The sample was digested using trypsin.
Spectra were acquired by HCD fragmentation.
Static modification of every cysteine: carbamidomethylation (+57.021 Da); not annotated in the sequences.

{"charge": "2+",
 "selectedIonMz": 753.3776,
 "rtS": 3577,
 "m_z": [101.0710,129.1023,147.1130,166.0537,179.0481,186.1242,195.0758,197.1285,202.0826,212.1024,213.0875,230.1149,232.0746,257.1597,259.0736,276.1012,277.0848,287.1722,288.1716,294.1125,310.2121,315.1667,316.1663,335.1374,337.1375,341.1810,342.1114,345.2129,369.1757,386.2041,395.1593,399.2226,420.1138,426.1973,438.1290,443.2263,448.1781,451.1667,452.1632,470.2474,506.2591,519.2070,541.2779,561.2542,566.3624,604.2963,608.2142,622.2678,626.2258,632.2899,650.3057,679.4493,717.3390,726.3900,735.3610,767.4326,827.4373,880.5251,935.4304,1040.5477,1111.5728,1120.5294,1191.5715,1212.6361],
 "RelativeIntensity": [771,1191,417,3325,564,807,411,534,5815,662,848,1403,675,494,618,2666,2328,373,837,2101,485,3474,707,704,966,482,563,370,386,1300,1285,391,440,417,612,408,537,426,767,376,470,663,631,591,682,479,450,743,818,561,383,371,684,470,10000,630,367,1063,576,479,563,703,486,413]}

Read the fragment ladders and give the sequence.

A precursor at m/z 753.3776 with charge 2+ means a neutral mass of 1504.741 Da.

y fragments, read from the C-terminus, starting with one water and one proton (19.018):
y1 166.0537: +147.0359 = M(+15.99)
y2 294.1125: +128.0588 = Q
y3 395.1593: +101.0468 = T
y5 626.2258: +231.0665 = a gap that fits A + C(+57.02) (order open)
y? 935.4304: +309.2046 = a gap, left open
y? 1120.5294: +185.0990 = a gap that fits A + N, or G + K, or G + Q (order open)
y? 1191.5715: +71.0421 = A
From the end of the y ladder to the whole peptide (MH+): 314.18 = a gap that fits K + W (order open)

b series read N-terminus first; origin at a proton (1.007):
b2 202.0826: +201.0753 = a gap that fits N + S (order open)
b3 315.1667: +113.0841 = L/I
b4 386.2041: +71.0374 = A
b5 443.2263: +57.0222 = G
b? 767.4326: +324.2063 = a gap, left open
b? 880.5251: +113.0925 = L/I
b? 1040.5477: +160.0226 = C(+57.02)
b? 1111.5728: +71.0251 = A
b? 1212.6361: +101.0633 = T
Last b ion to MH+ minus water: 275.10 = a gap that fits M(+15.99) + Q (order open)

The complement of y 935.4304 lies 128.10 from b 443.2263: K
The complement of y 935.4304 lies 196.11 from b 767.4326: a gap that fits P + V (order open)

Sequence with mass gaps: [201.0753]LAGK[196.11]LCATQM(+15.99). Mass does not tell L from I, so L stands for either.

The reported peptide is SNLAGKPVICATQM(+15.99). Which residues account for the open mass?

- SN: calculated 201.075, observed 201.0753
- PV: calculated 196.121, observed 196.11
Total: 1504.738 Da calculated, 1504.741 Da from the precursor.

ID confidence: 99%
Peak annotations:
- 101.07: imm(Q)
- 166.05: y1
- 186.12: int(GK)
- 197.13: int(PV)
- 202.08: b2
- 230.11: y2-CH4SO
- 232.07: int(CA)
- 257.16: int(AGK)
- 276.10: y2-H2O
- 277.08: y2-NH3
- 287.17: a3
- 294.11: y2
- 310.21: int(PVI)
- 315.17: b3
- 369.18: b4-NH3
- 386.20: b4
- 395.16: y3
- 426.20: b5-NH3
- 443.23: b5
- 448.18: y4-H2O
- 541.28: int(PVICA)
- 608.21: y5-H2O
- 626.23: y5
- 767.43: b8
- 880.53: b9
- 935.43: y8
- 1040.55: b10
- 1111.57: b11
- 1120.53: y10
- 1191.57: y11
- 1212.64: b12